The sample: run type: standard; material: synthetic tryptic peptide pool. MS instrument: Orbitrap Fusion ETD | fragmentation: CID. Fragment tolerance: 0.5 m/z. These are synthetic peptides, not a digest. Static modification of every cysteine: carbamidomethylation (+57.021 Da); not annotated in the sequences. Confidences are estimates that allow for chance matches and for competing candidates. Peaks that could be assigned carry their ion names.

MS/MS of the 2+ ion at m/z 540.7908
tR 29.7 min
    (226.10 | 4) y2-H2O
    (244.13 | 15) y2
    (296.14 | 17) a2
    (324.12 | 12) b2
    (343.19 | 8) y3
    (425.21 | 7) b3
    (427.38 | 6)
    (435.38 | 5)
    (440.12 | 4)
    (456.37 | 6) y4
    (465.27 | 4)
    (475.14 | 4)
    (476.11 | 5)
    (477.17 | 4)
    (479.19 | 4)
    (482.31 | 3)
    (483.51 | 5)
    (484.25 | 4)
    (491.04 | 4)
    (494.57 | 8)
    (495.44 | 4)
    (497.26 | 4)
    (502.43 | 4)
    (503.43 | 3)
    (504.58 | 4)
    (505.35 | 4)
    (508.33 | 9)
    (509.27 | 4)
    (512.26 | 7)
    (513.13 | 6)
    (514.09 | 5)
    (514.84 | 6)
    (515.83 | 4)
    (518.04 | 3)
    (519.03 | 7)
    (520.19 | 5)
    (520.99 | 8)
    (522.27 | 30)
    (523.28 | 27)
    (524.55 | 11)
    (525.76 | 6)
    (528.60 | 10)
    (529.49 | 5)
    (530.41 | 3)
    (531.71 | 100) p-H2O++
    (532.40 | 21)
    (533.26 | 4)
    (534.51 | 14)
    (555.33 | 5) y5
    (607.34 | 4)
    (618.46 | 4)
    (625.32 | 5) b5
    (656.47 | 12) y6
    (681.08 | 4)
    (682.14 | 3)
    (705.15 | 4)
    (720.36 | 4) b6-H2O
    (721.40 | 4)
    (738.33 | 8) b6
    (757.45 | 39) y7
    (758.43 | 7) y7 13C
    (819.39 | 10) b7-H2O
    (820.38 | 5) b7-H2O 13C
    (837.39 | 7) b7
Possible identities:
1. CYTTVIVPK (confidence 0.99)
Modifications: only the fixed ones | Monoisotopic mass: 1079.5685 Da | Matched intensity: 47% | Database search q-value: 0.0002 | Precursor neutral mass: 1079.567 Da